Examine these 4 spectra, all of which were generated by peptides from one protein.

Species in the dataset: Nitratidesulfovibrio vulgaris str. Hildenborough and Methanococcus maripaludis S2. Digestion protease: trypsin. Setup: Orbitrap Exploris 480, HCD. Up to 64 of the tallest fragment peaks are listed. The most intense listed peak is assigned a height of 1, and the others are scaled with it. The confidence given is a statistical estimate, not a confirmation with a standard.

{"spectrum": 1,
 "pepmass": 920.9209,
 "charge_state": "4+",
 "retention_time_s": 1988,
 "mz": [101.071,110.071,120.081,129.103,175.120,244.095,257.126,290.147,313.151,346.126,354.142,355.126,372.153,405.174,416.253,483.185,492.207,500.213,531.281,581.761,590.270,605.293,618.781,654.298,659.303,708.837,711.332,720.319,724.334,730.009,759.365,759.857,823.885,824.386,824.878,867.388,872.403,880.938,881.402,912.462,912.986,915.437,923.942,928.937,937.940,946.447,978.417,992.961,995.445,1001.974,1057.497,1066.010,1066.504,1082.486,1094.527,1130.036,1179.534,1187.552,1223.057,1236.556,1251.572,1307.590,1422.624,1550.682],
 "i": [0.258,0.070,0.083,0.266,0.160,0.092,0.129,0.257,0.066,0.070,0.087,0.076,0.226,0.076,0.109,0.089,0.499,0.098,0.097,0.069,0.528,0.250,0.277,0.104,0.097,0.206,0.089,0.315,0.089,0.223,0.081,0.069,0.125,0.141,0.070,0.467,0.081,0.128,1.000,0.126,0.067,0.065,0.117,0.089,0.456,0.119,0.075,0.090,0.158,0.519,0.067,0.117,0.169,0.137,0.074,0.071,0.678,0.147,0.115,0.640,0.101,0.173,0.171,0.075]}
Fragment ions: [(175.120, "y1 +R"), (290.147, "y2 +D"), (405.174, "y3 +D"), (492.207, "y4 +S"), (605.293, "y5 +I"), (720.319, "y6 +D"), (867.388, "y7 +F"), (995.445, "y8 +Q"), (1082.486, "y9 +S"), (1179.534, "y10 +P"), (590.270, "y10^2"), (1236.556, "y11 +G"), (618.781, "y11^2"), (1307.590, "y12 +A"), (654.298, "y12^2"), (1422.624, "y13 +D"), (1550.682, "y15 +GA"), (416.253, "b4"), (531.281, "b5 +D"), (659.303, "b13^2"), (708.837, "b14^2 +V"), (759.365, "b15^2 +T"), (823.885, "b16^2 +E"), (881.402, "b17^2 +D"), (937.940, "b18^2 +L"), (1001.974, "b19^2 +Q"), (730.009, "b21^3 +QG"), (1130.036, "b22^2 +A"), (1187.552, "b23^2 +D"), (1223.057, "b24^2 +A"), (1251.572, "b25^2 +G"), (978.417, "y8-17"), (581.761, "y10-17^2"), (928.937, "b18-18^2"), (992.961, "b19-18^2"), (244.095, "int. GAD"), (257.126, "int. QQ"), (313.151, "int. PSQ"), (346.126, "int. TED"), (372.153, "int. QGAD"), (101.071, "immonium Q"), (110.071, "immonium H"), (120.081, "immonium F"), (824.386, "b16^2 13C")]
Proposed peptide: STKVDMTSGMAHAVTEDLQQGADAGPSQFDISDDR
Est. probability: 0.99
Also possible: none

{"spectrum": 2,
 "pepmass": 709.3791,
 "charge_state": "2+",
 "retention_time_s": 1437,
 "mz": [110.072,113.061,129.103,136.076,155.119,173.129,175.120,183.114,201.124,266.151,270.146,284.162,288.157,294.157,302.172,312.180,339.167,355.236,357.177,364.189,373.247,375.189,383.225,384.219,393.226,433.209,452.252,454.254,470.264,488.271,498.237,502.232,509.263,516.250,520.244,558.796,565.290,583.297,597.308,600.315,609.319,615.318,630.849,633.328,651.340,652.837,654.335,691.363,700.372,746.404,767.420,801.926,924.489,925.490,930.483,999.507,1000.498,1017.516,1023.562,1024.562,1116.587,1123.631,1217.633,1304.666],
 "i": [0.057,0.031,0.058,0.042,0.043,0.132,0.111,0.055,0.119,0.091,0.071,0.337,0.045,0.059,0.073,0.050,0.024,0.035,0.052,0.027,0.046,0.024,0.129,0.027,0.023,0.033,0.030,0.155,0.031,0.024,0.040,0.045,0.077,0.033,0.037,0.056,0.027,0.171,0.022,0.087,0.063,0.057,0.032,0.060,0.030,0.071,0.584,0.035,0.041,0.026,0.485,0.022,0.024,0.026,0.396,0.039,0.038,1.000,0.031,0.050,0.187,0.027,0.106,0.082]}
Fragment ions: [(175.120, "y1 +R"), (312.180, "y2 +H"), (454.254, "y4 +AA"), (583.297, "y5 +E"), (654.335, "y6 +A"), (767.420, "y7 +I"), (930.483, "y8 +Y"), (1017.516, "y9 +S"), (509.263, "y9^2"), (1116.587, "y10 +V"), (558.796, "y10^2"), (1217.633, "y11 +T"), (609.319, "y11^2"), (1304.666, "y12 +S"), (652.837, "y12^2"), (201.124, "b2 +IS"), (302.172, "b3 +T"), (488.271, "b5 +VS"), (651.340, "b6 +Y"), (565.290, "y5-18"), (999.507, "y9-18"), (1000.498, "y9-17"), (600.315, "y11-18^2"), (183.114, "b2-18"), (284.162, "b3-18"), (470.264, "b5-18"), (633.328, "b6-18"), (173.129, "a2"), (700.372, "precursor-18^2"), (270.146, "int. STV-18"), (288.157, "int. STV"), (364.189, "int. SYI"), (375.189, "int. STVS"), (110.072, "immonium H"), (136.076, "immonium Y")]
Proposed peptide: ISTVSYIAEAAHR
Est. probability: 0.99
Also possible: none

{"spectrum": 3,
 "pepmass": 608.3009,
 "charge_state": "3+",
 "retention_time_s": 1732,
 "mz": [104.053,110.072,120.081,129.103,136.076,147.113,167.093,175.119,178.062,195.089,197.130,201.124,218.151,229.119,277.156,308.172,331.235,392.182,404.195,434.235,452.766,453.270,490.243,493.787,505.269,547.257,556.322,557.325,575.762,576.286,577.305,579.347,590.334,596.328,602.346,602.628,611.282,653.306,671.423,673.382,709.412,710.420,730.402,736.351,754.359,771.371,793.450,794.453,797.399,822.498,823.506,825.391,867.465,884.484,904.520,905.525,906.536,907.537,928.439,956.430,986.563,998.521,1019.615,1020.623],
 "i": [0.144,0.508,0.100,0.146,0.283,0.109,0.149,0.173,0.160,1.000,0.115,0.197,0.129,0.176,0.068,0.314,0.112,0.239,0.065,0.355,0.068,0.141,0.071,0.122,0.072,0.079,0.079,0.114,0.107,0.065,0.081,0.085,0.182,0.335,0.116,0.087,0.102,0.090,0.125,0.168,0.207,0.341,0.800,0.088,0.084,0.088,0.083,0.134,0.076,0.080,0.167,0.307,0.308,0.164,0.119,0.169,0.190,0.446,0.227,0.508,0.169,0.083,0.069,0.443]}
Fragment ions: [(175.119, "y1 +R"), (602.346, "y4 +WLQ"), (673.382, "y5 +A"), (730.402, "y6 +G"), (867.465, "y7 +H"), (434.235, "y7^2"), (490.243, "b4"), (653.306, "b5 +Y"), (754.359, "b6 +T"), (825.391, "b7 +A"), (956.430, "b8 +M"), (547.257, "b9^2 +H"), (575.762, "b10^2 +G"), (611.282, "b11^2 +A"), (736.351, "b6-18"), (404.195, "b7-18^2"), (797.399, "a7"), (928.439, "a8"), (602.628, "precursor-17^3"), (104.053, "immonium M"), (110.072, "immonium H"), (120.081, "immonium F"), (136.076, "immonium Y")]
Proposed peptide: RDAFYTAMHGAWLQR
Est. probability: 0.99
Also possible: none
Further peaks fit a co-eluting peptide: GHIIDSFILAK [z=2] - y1 147.113, b2 195.089, y2 218.151, b3 308.172, y3 331.235, y7 793.450, y8 906.536, y9 1019.615

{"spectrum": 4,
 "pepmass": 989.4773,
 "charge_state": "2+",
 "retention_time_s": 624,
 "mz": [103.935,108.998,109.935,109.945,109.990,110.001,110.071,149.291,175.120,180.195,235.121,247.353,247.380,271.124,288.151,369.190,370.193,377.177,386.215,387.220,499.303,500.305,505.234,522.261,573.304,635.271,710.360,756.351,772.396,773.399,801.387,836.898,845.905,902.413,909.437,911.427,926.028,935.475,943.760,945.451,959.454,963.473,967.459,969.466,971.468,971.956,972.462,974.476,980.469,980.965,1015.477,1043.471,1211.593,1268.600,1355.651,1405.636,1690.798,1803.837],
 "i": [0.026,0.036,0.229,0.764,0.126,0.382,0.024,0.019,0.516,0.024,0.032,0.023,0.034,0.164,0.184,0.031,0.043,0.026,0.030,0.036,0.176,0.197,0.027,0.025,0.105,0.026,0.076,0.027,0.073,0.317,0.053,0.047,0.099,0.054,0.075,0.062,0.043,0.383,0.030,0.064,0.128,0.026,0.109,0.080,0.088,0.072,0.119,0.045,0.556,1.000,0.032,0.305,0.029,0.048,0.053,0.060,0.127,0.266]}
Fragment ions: [(175.120, "y1 +R"), (377.177, "y3 +SD"), (573.304, "y5 +PV"), (710.360, "y6 +H"), (935.475, "y8 +PQ"), (1211.593, "y10 +FE"), (1355.651, "y12 +GS"), (1690.798, "y15 +PHT"), (845.905, "y15^2"), (288.151, "b2 +MR"), (522.261, "b4 +PH"), (1043.471, "b9"), (1268.600, "b11 +PQ"), (1405.636, "b12 +H"), (801.387, "b14^2 +PV"), (1803.837, "b16 +SD"), (902.413, "b16^2"), (836.898, "y15-18^2"), (271.124, "b2-17"), (505.234, "b4-17"), (1015.477, "a9"), (980.469, "precursor-18^2"), (980.965, "precursor-17^2"), (235.121, "int. PH"), (110.071, "immonium H")]
Proposed peptide: MRPHTGSFEPQHPVSDR
Est. probability: 0.99
Also possible: none

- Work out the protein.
  ThiH protein (thiH, Q72AA4, Nitratidesulfovibrio vulgaris).

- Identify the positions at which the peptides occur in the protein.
  ISTVSYIAEAAHR (134-146), RDAFYTAMHGAWLQR (232-246), MRPHTGSFEPQHPVSDR (260-276), STKVDMTSGMAHAVTEDLQQGADAGPSQFDISDDR (364-398).

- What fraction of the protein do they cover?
  Coverage: 80 of 444 residues, 18%.